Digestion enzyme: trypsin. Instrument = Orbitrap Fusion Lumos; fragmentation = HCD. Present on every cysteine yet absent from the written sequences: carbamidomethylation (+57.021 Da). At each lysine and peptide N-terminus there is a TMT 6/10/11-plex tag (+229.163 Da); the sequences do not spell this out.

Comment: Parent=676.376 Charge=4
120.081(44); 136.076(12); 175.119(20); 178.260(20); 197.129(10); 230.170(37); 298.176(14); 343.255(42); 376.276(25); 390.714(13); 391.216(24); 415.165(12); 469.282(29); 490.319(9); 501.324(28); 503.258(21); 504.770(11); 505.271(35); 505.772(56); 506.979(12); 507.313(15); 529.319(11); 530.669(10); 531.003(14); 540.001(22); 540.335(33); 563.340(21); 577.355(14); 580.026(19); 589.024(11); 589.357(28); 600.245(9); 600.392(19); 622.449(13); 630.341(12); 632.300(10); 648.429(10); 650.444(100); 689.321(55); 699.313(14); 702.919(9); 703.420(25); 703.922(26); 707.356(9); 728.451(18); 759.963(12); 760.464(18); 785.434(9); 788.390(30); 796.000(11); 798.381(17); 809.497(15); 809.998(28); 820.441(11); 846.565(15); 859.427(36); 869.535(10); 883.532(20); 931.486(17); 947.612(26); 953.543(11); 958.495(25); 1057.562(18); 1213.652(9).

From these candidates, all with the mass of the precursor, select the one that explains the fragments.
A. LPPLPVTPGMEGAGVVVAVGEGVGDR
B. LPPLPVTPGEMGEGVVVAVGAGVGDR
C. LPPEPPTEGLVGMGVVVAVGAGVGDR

A

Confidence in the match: 0.99
Interpreted peaks: 175.119 y1, 230.170 cleaved tag, 298.176 int(PVT), 343.255 b1, 415.165 int(PGME), 503.258 y5, 622.449 a4, 632.300 y6, 650.444 b4, 689.321 y7, 788.390 y8, 846.565 b6, 859.427 y9, 947.612 b7, 958.495 y10, 1057.562 y11, 1213.652 y13